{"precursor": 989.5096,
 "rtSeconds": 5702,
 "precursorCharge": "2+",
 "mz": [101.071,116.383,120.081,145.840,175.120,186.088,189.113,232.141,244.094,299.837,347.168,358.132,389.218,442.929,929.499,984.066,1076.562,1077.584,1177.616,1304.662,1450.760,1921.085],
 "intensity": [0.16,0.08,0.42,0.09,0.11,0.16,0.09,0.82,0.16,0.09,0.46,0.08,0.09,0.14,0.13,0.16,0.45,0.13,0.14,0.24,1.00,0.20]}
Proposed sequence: ANQDVFNIFLQILDDGR, 90%
Molecular formula: C88H136N24O28 | Backbone bonds with an ion: 7 of 16 | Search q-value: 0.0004 | Order taken from the database: A1-N2, Q3-V5, F6-I8, L10-D14
Identified fragments: 101.071 [Q immonium] | 120.081 [F immonium] | 175.120 [y1] | 186.088 [b2] | 232.141 [y2] | 244.094 [int QD] | 347.168 [y3] | 389.218 [int FLQ] | 929.499 [y8] | 1076.562 [y9] | 1450.760 [y12]

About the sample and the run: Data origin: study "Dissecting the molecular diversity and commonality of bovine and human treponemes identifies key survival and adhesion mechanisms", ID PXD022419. Sample conditions: material: cell pellet. Digest: trypsin. Spectra were acquired on Q Exactive.